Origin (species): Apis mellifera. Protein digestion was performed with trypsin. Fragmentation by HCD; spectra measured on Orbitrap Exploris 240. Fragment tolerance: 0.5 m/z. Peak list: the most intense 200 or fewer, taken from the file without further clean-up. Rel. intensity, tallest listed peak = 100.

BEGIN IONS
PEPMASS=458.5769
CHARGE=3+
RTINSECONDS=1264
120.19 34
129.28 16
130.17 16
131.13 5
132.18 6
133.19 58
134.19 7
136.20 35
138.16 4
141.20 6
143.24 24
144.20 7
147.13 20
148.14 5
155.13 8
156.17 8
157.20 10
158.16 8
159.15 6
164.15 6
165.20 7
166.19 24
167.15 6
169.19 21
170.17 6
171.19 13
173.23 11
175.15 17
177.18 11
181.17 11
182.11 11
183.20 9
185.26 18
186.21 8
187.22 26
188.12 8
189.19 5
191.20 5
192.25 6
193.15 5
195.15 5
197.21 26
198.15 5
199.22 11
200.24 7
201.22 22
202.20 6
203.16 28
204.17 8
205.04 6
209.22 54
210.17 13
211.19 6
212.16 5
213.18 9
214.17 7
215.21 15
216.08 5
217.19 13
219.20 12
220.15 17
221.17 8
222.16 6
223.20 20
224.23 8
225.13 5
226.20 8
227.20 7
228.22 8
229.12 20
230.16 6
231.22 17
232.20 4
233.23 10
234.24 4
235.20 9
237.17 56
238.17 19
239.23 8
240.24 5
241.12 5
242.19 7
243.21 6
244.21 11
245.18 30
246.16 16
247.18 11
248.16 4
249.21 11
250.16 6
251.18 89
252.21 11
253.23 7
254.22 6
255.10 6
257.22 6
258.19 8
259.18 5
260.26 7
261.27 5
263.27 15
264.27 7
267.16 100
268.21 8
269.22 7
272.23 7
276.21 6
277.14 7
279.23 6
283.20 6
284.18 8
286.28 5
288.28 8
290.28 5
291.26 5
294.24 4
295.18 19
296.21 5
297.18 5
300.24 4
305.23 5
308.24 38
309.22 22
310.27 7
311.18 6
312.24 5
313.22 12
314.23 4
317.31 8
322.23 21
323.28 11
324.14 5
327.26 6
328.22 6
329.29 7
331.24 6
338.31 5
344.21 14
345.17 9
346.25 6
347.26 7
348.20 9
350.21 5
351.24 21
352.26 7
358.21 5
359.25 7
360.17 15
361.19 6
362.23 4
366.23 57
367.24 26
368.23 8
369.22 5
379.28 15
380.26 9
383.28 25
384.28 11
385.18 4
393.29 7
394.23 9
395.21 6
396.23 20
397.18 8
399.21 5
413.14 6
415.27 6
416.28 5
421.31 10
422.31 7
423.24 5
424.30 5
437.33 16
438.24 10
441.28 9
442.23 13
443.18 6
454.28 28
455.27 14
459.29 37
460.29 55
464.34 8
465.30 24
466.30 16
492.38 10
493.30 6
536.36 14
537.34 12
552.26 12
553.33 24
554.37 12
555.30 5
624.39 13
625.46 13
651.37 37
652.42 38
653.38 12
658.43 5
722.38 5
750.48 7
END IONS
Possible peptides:
* VHEVADVAVAHLN 99%
Elemental formula: C60H96N18O19; Theoretical neutral mass: 1372.7099 Da; Error: -0.8 ppm; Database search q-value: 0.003; Protein match: Reticulon-like protein (102656074, A0A7M7LMQ9); Organism: Apis mellifera
Annotated peaks: 133.19 [y1], 246.16 [y2], 383.28 [y3], 454.28 [y4], 553.33 [y5], 624.39 [y6], 237.17 [b2], 366.23 [b3], 465.30 [b4], 536.36 [b5], 651.37 [b6], 750.48 [b7], 219.20 [b2-H2O], 348.20 [b3-H2O], 209.22 [a2], 554.37 [y5 iso1]